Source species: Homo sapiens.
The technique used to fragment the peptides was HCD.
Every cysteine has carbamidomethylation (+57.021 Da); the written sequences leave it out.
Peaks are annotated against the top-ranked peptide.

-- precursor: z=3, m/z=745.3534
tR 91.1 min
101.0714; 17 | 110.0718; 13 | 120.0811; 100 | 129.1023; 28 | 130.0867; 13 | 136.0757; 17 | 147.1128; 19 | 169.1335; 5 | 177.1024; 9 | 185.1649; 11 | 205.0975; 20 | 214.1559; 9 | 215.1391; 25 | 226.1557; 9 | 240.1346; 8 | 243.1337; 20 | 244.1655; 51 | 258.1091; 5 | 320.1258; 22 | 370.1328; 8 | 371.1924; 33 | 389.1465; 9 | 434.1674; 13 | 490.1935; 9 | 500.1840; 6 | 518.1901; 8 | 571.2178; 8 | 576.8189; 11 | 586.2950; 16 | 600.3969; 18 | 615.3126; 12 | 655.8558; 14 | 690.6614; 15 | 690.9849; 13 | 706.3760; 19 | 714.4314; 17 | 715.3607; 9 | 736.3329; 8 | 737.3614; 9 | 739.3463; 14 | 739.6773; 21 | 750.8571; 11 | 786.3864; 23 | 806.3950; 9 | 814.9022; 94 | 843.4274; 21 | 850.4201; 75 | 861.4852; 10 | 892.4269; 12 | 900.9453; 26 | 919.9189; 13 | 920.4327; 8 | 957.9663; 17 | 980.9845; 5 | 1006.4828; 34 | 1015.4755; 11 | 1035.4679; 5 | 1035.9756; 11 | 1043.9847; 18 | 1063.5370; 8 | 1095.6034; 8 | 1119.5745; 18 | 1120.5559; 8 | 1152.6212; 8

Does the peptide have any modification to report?
No modifications to list.

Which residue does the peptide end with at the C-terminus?
Lysine [K].

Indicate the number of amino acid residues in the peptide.
Number of residues: 21.

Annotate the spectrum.
m/z 110.0718: Imm-H
m/z 120.0811: Imm-F
m/z 129.1023: y1-H2O
m/z 130.0867: y1-NH3
m/z 147.1128: y1
m/z 177.1024: a2
m/z 205.0975: b2
m/z 320.1258: b3
m/z 434.1674: b4
m/z 518.1901: b5-NH3
m/z 576.8189: y10²⁺
m/z 655.8558: y12²⁺
m/z 706.3760: y13²⁺
m/z 714.4314: y6
m/z 739.3463: prec-H2O³⁺
m/z 739.6773: prec-NH3³⁺
m/z 786.3864: y14²⁺
m/z 806.3950: y15-NH3²⁺
m/z 814.9022: y15²⁺
m/z 850.4201: y16²⁺
m/z 861.4852: y7
m/z 892.4269: y17-NH3²⁺
m/z 900.9453: y17²⁺
m/z 957.9663: y18²⁺
m/z 1006.4828: y19-H2O²⁺
m/z 1015.4755: y19²⁺
m/z 1035.4679: b20-H2O²⁺
m/z 1035.9756: b20-NH3²⁺
m/z 1043.9847: y20²⁺
m/z 1095.6034: y9
m/z 1152.6212: y10

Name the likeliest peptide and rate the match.
1. FGDNTAGCTSAGPHFNPLSRK (prob. 99%)

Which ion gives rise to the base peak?
That's Imm-F at m/z 120.0811, in other words the immonium ion of phenylalanine.

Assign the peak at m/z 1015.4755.
That peak, m/z 1015.4755, is y19²⁺: the last 19 residues (DNTAGCTSAGPHFNPLSRK), charge 2+.

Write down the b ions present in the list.
b2, b3 and b4.

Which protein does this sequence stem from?
Superoxide dismutase [Cu-Zn] (SOD1, P00441), residues 51 to 71.